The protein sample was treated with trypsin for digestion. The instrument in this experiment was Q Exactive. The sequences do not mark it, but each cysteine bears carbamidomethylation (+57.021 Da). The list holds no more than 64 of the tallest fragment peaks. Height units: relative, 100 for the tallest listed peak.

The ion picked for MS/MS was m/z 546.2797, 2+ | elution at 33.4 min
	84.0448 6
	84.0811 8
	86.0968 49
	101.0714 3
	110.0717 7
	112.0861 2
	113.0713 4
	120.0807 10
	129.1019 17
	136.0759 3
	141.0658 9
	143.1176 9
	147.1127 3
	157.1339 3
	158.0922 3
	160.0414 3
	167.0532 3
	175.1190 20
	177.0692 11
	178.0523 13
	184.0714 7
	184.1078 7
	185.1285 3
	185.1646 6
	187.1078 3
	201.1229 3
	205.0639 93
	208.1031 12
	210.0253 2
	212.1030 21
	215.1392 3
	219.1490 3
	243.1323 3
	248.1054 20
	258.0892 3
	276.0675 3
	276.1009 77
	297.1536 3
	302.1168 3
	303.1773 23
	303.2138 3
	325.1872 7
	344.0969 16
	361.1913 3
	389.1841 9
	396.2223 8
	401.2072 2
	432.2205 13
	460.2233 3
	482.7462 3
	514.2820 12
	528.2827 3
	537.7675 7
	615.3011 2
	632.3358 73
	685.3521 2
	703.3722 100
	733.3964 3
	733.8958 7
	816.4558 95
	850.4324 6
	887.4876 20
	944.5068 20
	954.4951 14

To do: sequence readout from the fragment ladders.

Precursor neutral mass is 1090.545 Da (m/z 546.2797, charge state 2+).

Take water plus a proton (19.018) as the start and read the y series from the C-terminus:
y1 175.1190: +156.1012 = R
y2 303.1773: +128.0583 = Q
y3 432.2205: +129.0432 = E
y5 632.3358: +200.1153 = a gap (could be L/I + S, or T + V, in either order)
y6 703.3722: +71.0364 = A
y7 816.4558: +113.0836 = L/I
y8 887.4876: +71.0318 = A
y9 944.5068: +57.0192 = G
Gap between the last y ion and the whole peptide (MH+): 147.05 = M(+15.99)

b ions read from the N-terminal end; the starting point is a proton (1.007):
b2 205.0639: +204.0566 = a gap (could be G + M(+15.99), in either order)
b3 276.1009: +71.0370 = A
b4 389.1841: +113.0832 = L/I
b5 460.2233: +71.0392 = A

These singly charged ions give only part of the sequence: M[Oxidation]GALA[gap 200.1153]EQR. L is written for L/I.

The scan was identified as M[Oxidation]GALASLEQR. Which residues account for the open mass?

SL weighs 200.116, for the gap of 200.1153.
The whole peptide comes to 1090.544 Da, against 1090.545 measured.

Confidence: 0.99
Interpreted peaks: 84.0448 immonium E-H2O, 86.0968 immonium L/I, 101.0714 immonium Q, 112.0861 immonium R-NH3, 141.0658 b2-CH4SO, 157.1339 internal-AL-CO, 158.0922 y1-NH3, 175.1190 y1, 177.0692 a2, 185.1285 internal-AL, 201.1229 internal-SL, 205.0639 b2, 212.1030 b3-CH4SO, 215.1392 internal-LE-CO, 243.1323 internal-LE, 248.1054 a3, 258.0892 b3-H2O, 276.1009 b3, 303.1773 y2, 325.1872 b4-CH4SO, 361.1913 a4, 389.1841 b4, 396.2223 b5-CH4SO, 432.2205 y3, 460.2233 b5, 514.2820 prec-CH4SO^2+, 528.2827 y4-NH3, 537.7675 prec-NH3^2+, 632.3358 y5, 703.3722 y6, 816.4558 y7, 887.4876 y8, 944.5068 y9